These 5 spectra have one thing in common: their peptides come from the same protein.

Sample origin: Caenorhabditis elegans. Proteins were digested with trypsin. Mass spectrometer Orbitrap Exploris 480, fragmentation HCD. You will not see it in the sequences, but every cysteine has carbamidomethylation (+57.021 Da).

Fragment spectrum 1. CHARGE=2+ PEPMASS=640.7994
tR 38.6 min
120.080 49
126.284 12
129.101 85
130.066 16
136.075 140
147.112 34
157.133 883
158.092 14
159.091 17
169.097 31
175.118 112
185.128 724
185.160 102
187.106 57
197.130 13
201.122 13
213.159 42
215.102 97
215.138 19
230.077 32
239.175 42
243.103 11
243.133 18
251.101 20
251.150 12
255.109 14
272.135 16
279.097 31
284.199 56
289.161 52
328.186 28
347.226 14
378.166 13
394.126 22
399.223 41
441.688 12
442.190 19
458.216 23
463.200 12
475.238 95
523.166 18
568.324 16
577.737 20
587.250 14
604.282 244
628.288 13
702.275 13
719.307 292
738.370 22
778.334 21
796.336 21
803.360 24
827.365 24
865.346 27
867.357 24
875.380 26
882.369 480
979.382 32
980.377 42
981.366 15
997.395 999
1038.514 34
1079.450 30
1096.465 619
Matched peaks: {"y1 +R": 175.12, "y2 +N": 289.16, "y3 +W": 475.24, "y4 +E": 604.28, "y5 +D": 719.31, "y6 +Y": 882.37, "y6 2+": 441.69, "y7 +D": 997.40, "y8 +V": 1096.47, "b2 +AL": 185.13, "b3 +V": 284.20, "b4 +D": 399.22, "y1-NH3": 158.09, "y2-NH3": 272.14, "y3-NH3": 458.22, "y4-NH3": 587.25, "y5-NH3": 702.28, "y6-NH3": 865.35, "y7-H2O": 979.38, "y7-NH3": 980.38, "a2": 157.13, "int(VD-CO)": 187.11, "int(LV)": 213.16, "int(VD)": 215.10, "int(DY-CO)": 251.10, "int(DY)": 279.10, "int(LVD)": 328.19, "int(VDY)": 378.17, "int(DYDE)": 523.17, "imm. Y": 136.08, "imm. W": 159.09}
Best hit: ALVDYDEWNR (almost certain)

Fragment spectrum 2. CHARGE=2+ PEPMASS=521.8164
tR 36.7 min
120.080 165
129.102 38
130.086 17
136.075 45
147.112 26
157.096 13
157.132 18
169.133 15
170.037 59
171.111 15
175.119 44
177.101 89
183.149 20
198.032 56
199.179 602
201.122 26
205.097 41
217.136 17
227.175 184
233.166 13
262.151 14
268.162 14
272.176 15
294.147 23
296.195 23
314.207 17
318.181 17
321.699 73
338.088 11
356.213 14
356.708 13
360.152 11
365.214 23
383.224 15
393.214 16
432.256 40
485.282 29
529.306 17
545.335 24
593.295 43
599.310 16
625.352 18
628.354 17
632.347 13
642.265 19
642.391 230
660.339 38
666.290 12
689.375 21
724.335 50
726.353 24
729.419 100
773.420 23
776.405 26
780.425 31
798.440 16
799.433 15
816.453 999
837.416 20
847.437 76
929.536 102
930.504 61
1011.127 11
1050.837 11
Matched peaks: {"y1 +R": 175.12, "y2 +S": 262.15, "y4 +GI": 432.26, "y5 +L": 545.34, "y6 +P": 642.39, "y6 2+": 321.70, "y7 +S": 729.42, "y7 2+": 365.21, "y8 +S": 816.45, "y9 +I": 929.54, "b2 +II": 227.18, "b3 +S": 314.21, "y7-H2O 2+": 356.21, "y8-H2O": 798.44, "y8-NH3": 799.43, "b3-H2O": 296.20, "b4-H2O": 383.22, "a2": 199.18, "int(LG)": 171.11, "int(IS)": 201.12, "int(PLG)": 268.16}
Best hit: IISSPLGISR (almost certain)

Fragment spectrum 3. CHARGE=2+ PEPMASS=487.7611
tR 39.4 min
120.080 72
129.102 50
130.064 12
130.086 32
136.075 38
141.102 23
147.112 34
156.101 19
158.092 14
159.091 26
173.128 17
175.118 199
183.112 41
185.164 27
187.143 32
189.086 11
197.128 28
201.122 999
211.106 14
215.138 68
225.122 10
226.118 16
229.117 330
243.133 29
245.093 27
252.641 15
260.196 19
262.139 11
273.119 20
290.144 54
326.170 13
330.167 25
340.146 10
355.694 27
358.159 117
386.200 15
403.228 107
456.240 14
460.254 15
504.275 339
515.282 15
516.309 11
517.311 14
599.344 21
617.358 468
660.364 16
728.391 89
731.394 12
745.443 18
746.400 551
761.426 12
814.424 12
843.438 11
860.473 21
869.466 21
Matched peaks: {"y1 +R": 175.12, "y2 +D": 290.14, "y3 +L": 403.23, "y4 +T": 504.28, "y4 2+": 252.64, "y5 +L": 617.36, "y6 +E": 746.40, "b2 +DL": 229.12, "b3 +E": 358.16, "y1-NH3": 158.09, "y2-NH3": 273.12, "y3-NH3": 386.20, "y5-H2O": 599.34, "y6-H2O": 728.39, "b2-H2O": 211.11, "b3-H2O": 340.15, "a2": 201.12, "a3": 330.17, "int(LT-CO)": 187.14, "int(LT-H2O)": 197.13, "int(LT)": 215.14, "int(LE-H2O)": 225.12, "int(LE)": 243.13}
Best hit: DLELTLDR (almost certain)

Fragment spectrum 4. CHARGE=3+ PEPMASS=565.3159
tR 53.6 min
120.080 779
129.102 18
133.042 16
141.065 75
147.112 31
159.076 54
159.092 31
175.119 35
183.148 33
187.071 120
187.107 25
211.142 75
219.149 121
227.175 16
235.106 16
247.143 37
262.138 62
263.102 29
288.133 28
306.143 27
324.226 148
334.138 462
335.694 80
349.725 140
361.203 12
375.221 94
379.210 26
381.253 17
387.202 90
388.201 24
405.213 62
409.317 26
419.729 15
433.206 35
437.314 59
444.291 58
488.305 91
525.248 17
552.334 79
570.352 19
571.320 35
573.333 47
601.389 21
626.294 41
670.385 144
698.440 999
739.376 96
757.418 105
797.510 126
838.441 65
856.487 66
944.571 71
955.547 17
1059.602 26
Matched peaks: {"y1 +R": 175.12, "y4 +GVL": 444.29, "y5 +E": 573.33, "y6 +P": 670.39, "y6 2+": 335.69, "y7 +S": 757.42, "y7 2+": 379.21, "y8 +V": 856.49, "y9 +V": 955.55, "b6": 626.29, "b7 +L": 739.38, "b8 +V": 838.44, "imm. C(cam)": 133.04}
Best hit: TPCPGILVVSPEGVLR (almost certain)

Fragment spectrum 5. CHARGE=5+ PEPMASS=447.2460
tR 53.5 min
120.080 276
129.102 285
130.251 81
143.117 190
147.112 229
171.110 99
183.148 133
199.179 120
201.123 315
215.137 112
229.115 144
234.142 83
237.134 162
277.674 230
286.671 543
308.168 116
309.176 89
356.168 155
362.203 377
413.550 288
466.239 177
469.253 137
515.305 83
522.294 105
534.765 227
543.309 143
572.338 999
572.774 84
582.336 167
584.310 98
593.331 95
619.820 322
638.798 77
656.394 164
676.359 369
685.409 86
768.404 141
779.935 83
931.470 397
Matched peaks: {"y1 +K": 147.11, "y8": 931.47, "y8 2+": 466.24, "y9 2+ +H": 534.77, "y10 2+ +V": 584.31, "y11 2+ +A": 619.82, "y11 3+": 413.55, "y12 2+ +L": 676.36, "b3 +AFH": 356.17, "b4 +L": 469.25, "b5 +L": 582.34, "b7 +AD": 768.40, "y1-H2O": 129.10, "y5-NH3 2+": 308.17, "imm. F": 120.08}
Best hit: AFHLLADLLAVHPDSDELKK (almost certain)

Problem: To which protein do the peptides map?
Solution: Nuclear pore complex protein 15 (npp-15, P34343).

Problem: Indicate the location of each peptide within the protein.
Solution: DLELTLDR (5-12), TPCPGILVVSPEGVLR (104-119), IISSPLGISR (561-570), AFHLLADLLAVHPDSDELKK (962-981), ALVDYDEWNR (989-998).

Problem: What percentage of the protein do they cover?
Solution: 64 of 1129 residues, which is 6%.